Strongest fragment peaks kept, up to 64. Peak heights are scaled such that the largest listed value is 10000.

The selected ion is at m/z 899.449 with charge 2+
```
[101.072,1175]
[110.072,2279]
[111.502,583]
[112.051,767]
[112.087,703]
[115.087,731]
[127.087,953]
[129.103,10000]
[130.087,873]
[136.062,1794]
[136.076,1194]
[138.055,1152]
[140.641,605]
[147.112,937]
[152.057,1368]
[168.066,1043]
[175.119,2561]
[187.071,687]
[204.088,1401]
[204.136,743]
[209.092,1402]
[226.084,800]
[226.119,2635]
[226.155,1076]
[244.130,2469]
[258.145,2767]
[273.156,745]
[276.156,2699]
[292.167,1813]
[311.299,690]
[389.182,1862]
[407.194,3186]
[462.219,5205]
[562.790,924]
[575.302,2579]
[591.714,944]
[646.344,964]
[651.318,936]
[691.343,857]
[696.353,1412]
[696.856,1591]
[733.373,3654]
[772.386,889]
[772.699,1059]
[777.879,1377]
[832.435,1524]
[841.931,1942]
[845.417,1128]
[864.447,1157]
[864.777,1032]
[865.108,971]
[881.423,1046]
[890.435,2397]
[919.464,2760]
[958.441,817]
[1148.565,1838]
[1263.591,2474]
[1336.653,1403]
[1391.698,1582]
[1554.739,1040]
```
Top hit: DKYKDTQSVSAIGEEK
P(correct): 0.99
Mods: none
Molecular formula: C76H124N20O30
Theoretical neutral mass: 1796.8792 Da
Matched intensity: 67%
Bond coverage: 13 of 15
Protein: RNA-binding protein 28 (RBM28, Q9NW13)
Fragment assignments: y1 (147.112); y2 (276.156); y4 (462.219); y5 (575.302); y6 (646.344); y7 (733.373); y8 (832.435); y9 (919.464); y11 (1148.565); y12 (1263.591); y13 (1391.698); y13++ (696.353); y14 (1554.739); y14++ (777.879); y15++ (841.931); b2 (244.130); b3 (407.194); b12 (1336.653); y1-H2O (129.103); y1-NH3 (130.087); y2-H2O (258.145); b2-H2O (226.119); b3-H2O (389.182); precursor-H2O++ (890.435); int(GE) (187.071); int(KY) (292.167); imm. Q (101.072); imm. Y (136.076); y13++ 13C (696.856)

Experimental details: The study covers Escherichia coli and Homo sapiens. Recorded for this sample: strain: HEK-293; material: cells; method: Q Exactive, data-dependent HCD, unlabeled. For digestion, trypsin was used. The fragments were produced by HCD.